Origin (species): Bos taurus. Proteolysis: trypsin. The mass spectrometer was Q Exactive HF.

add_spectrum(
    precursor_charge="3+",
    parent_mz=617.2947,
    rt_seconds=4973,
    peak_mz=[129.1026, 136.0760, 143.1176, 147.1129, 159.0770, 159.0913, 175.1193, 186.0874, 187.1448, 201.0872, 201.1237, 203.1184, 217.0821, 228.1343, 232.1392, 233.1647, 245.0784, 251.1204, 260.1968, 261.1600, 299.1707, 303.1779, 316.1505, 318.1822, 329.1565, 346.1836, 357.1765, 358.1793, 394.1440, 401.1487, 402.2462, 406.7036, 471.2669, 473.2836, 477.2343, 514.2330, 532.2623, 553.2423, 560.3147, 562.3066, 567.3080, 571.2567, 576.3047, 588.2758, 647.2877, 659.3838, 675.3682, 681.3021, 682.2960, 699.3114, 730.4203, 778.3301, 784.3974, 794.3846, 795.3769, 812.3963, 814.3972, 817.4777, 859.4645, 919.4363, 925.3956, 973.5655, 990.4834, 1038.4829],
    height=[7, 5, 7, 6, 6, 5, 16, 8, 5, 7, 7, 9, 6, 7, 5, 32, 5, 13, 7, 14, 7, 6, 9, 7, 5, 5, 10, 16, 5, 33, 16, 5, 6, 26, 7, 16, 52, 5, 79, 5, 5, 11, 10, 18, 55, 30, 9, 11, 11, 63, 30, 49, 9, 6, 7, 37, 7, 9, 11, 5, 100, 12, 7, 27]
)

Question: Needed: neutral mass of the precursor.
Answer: Take the m/z, subtract 1.00728, multiply what remains by 3, and you get 1848.862 Da.

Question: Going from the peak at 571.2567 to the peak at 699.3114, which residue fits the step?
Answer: Spacing 128.0547 -> glutamine (Q), residue mass 128.0586.

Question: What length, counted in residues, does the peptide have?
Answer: 16 residues in total.

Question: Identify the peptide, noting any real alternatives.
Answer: PMGDLGQIIFMDWNGR
ID confidence: 99%

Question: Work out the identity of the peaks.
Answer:
159.0913: immonium W
175.1193: y1
186.0874: GQ internal
232.1392: y2
233.1647: IF-CO internal
261.1600: IF internal
299.1707: LGQ internal
329.1565: y3-NH3
346.1836: y3
394.1440: FMD internal
401.1487: b4
514.2330: b5
532.2623: y4
553.2423: b6-H2O
571.2567: b6
647.2877: y5
681.3021: b7-H2O
699.3114: b7
778.3301: y6
784.3974: a8
794.3846: b8-H2O
795.3769: b8-NH3
812.3963: b8
925.3956: y7
1038.4829: y8

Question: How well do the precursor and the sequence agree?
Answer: Compared with the calculated m/z (617.2956), the error amounts to -1.5 ppm.